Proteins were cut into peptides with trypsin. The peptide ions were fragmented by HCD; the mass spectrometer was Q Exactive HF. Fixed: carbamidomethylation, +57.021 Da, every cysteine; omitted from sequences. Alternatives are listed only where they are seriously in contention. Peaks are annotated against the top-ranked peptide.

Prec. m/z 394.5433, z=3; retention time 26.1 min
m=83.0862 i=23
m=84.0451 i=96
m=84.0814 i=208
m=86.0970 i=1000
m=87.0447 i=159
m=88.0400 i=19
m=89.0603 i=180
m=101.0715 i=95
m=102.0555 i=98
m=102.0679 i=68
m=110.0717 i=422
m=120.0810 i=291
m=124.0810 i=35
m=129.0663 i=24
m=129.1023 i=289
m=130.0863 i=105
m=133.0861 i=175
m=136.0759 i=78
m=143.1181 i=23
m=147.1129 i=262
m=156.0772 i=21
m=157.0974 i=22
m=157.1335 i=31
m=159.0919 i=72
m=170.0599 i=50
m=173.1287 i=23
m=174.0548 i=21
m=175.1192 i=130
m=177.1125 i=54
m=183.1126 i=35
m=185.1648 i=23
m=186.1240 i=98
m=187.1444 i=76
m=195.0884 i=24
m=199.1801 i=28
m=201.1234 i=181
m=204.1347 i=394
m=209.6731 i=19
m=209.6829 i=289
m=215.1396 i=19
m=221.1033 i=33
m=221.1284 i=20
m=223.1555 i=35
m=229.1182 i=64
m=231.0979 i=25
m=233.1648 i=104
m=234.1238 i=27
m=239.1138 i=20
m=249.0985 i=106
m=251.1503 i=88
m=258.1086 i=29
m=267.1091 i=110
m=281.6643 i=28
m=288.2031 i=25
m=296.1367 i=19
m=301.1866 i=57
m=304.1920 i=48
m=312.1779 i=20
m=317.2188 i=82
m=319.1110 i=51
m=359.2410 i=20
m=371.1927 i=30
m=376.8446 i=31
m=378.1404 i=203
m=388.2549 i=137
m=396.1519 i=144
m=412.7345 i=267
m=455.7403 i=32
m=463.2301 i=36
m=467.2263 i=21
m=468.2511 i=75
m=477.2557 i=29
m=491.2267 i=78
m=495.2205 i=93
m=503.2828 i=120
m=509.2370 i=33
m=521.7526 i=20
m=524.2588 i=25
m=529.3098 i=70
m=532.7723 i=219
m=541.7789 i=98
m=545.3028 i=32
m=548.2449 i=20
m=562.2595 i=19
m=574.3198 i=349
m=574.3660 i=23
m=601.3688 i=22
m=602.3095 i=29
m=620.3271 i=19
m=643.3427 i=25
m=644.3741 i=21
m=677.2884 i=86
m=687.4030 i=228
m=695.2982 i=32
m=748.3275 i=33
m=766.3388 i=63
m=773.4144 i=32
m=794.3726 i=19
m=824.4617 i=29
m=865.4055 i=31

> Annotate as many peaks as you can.
147.11 [y1 +K], 204.13 [y2 +G], 317.22 [y3 +L], 388.25 [y4 +A], 503.28 [y5 +D], 574.32 [y6 +A], 687.40 [y7 +I], 824.46 [y8 +H], 412.73 [y8^2], 477.26 [y9^2 +E], 541.78 [y10^2 +E], 229.12 [b2 +VE], 495.22 [b4 +EH], 794.37 [b7 +IAD], 865.41 [b8 +A], 129.10 [y1-H2O], 130.09 [y1-NH3], 186.12 [y2-H2O], 468.25 [y9-H2O^2], 532.77 [y10-H2O^2], 201.12 [a2], 467.23 [a4], 223.16 [int. HI-CO], 239.11 [int. EH-CO], 249.10 [int. EH-H2O], 251.15 [int. HI], 258.11 [int. ADA], 267.11 [int. EH], 371.19 [int. IADA], 378.14 [int. EEH-H2O], 396.15 [int. EEH], 509.24 [int. EEHI], 84.05 [immonium E-H2O], 84.08 [immonium K-NH3], 86.10 [immonium L/I], 88.04 [immonium D], 102.06 [immonium E], 110.07 [immonium H]

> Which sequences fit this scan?
VEEHIADALGK
Conf.: 99%
Likely also present: LTGHEVADLAR [z=3] - 175.12 [y1], 215.14 [b2], 359.24 [y3], 545.30 [y5], 644.37 [y6], 773.41 [y7]